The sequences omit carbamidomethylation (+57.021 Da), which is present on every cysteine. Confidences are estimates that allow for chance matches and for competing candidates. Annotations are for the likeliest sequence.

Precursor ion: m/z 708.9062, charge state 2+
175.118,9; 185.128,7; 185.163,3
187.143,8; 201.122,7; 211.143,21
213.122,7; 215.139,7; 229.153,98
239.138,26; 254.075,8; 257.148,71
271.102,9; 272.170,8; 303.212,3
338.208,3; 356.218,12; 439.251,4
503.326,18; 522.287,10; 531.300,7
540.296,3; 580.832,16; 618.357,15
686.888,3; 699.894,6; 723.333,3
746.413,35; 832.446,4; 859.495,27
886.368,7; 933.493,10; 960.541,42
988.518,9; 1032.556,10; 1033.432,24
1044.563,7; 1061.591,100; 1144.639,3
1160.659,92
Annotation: {"303.212": "y2 +RK", "503.326": "y4 +SI", "618.357": "y5 +D", "746.413": "y6 +Q", "859.495": "y7 +L", "960.541": "y8 +T", "1061.591": "y9 +T", "531.300": "y9^2+", "1160.659": "y10 +V", "580.832": "y10^2+", "257.148": "b2 +(ac)-TI", "356.218": "b3 +V", "1044.563": "y9-NH3", "522.287": "y9-H2O^2+", "239.138": "b2-H2O", "338.208": "b3-H2O", "439.251": "b4-H2O", "540.296": "b5-H2O", "229.153": "a2", "699.894": "precursor-H2O^2+", "187.143": "internal TL-CO", "201.122": "internal VT", "215.139": "internal TL"}
Sequence: (ac)-TIVTTLQDSIRK
Confidence: 0.99
Molecular formula: C61H109N17O21; Matched intensity: 81%; Bonds covered: 8 of 11; Taxon: Homo sapiens; Precursor neutral mass: 1415.798 Da; Residues the ladder does not order: T1-I2, S9-I10, R11-K12

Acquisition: The sample was sourced from Homo sapiens. Cleavage enzyme: trypsin. Fragmentation technique: HCD.